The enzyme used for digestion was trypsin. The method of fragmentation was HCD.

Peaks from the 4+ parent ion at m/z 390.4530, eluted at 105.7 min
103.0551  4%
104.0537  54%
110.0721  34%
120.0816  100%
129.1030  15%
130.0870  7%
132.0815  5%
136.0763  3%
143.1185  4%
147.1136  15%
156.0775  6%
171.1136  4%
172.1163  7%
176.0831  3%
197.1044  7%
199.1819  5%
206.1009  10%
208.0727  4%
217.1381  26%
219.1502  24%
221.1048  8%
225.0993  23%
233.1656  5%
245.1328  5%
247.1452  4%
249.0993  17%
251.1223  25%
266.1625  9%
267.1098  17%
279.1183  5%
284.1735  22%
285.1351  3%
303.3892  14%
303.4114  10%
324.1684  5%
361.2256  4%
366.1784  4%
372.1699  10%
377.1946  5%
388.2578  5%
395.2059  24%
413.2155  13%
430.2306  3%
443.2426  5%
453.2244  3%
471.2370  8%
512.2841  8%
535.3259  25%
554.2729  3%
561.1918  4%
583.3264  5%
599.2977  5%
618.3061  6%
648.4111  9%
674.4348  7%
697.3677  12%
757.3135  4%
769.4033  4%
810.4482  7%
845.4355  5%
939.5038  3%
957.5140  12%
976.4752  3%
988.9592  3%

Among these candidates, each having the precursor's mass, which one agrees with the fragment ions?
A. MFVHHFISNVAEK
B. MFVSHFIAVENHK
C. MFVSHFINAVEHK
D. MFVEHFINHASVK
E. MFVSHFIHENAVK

C fits best. The b and y ion matches total 3 for A, 6 for B, 10 for C, 2 for D and 5 for E.

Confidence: 0.99
Peaks accounted for: 147.1136 (y1); 284.1735 (y2); 413.2155 (y3); 512.2841 (y4); 583.3264 (y5); 697.3677 (y6); 810.4482 (y7); 957.5140 (y8); 279.1183 (b2); 976.4752 (b8); 129.1030 (y1-H2O); 130.0870 (y1-NH3); 266.1625 (y2-H2O); 395.2059 (y3-H2O); 939.5038 (y8-H2O); 251.1223 (a2); 143.1185 (internal-AV-CO); 171.1136 (internal-AV); 197.1044 (internal-SH-CO); 219.1502 (internal-FV-CO); 225.0993 (internal-SH); 247.1452 (internal-FV); 249.0993 (internal-EH-H2O); 267.1098 (internal-EH); 285.1351 (internal-HF); 324.1684 (internal-VSH); 366.1784 (internal-VEH); 372.1699 (internal-SHF); 471.2370 (internal-FVSH); 104.0537 (immonium M); 110.0721 (immonium H); 120.0816 (immonium F)